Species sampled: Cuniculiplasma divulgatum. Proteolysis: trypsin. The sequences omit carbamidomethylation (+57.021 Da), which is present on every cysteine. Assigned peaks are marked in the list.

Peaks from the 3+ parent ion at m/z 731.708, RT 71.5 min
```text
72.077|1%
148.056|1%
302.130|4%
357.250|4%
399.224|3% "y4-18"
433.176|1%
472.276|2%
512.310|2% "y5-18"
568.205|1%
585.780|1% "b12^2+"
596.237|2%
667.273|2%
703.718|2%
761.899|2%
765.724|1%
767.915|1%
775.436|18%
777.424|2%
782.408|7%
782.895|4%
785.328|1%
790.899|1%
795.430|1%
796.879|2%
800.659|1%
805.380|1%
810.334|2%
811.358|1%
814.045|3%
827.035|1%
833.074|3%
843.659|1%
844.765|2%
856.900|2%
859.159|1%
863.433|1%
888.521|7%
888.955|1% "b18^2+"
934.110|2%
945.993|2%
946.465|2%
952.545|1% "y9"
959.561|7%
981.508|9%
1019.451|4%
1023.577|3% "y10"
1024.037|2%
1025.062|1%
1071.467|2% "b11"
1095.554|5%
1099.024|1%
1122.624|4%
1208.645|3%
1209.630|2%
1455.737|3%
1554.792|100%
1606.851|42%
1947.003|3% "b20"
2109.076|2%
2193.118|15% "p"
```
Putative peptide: TAMIHNMAGSGVASVVHILGVE
Chance of being right: 60%
Measured neutral mass: 2192.102 Da